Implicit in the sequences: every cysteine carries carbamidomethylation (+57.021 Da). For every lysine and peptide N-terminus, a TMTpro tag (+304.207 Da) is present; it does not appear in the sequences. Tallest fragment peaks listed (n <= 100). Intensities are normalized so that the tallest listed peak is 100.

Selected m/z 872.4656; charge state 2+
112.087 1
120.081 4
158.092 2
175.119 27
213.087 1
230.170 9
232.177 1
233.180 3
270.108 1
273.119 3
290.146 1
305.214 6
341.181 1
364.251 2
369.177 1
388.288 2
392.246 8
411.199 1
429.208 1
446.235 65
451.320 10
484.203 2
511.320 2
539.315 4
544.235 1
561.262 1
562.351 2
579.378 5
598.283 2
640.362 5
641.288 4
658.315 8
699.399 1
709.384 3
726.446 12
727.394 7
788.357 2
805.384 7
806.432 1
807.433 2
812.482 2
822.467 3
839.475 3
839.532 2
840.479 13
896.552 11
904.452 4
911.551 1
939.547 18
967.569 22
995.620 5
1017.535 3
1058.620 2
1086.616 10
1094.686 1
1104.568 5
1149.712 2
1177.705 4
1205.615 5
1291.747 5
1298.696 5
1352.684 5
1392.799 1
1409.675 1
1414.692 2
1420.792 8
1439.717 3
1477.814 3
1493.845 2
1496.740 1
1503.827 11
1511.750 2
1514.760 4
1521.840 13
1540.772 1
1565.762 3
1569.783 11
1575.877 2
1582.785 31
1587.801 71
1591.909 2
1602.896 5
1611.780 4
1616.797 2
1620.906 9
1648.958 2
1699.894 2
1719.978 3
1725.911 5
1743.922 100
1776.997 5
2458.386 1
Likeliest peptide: SFTSLVFPN[Deamidated]GVDR
Reliability: 99%
Lower-ranked matches: n/a
Formula: C73[13C]7H123N17[15N]2O24 | Theoretical neutral mass: 1742.9164 Da | Precursor mass error: +0.1 ppm | Explained intensity: 52% | Backbone bonds with an ion: 11 of 12 | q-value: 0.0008 | Protein's organism: Python bivittatus | Observed mass: 1742.917 Da | Order taken from the database: G10-V11
Explained peaks: precursor at 1743.922; y4 at 446.235; y1 at 175.119; b6 at 939.547; b5 at 840.479; b7 at 1086.616; b1 at 392.246; y6 at 658.315; b4 at 727.394; y7 at 805.384; intact tag at 305.214; y12 at 1352.684; b9 at 1298.696; y11 at 1205.615; b3 at 640.362; y10 at 1104.568; y8 at 904.452; b2 at 539.315; Imm-F at 120.081; y6-NH3 at 641.288; b5-H2O at 822.467; y2-NH3 at 273.119; b4-H2O at 709.384; y9 at 1017.535; y7-NH3 at 788.357; a5 at 812.482; PN[Deamidated]GVD internal at 484.203; a2 at 511.320; y1-NH3 at 158.092; a7 at 1058.620; a1 at 364.251; PN[Deamidated]GV internal at 369.177; a6 at 911.551; y4-NH3 at 429.208; Imm-R-NH3 at 112.087; PN[Deamidated]G internal at 270.108; a4 at 699.399; y5-NH3 at 544.235; y5 at 561.262; y2 at 290.146

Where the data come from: Sampled organism(s): Python bivittatus. The sample: material: heart ventricle tissue; mixed: pooled feeding timepoints (TMT multiplex). enzyme=trypsin. Instrument of acquisition: Q Exactive HF-X. Processing: isotope clusters collapsed and converted to charge 1; other peaks left as measured.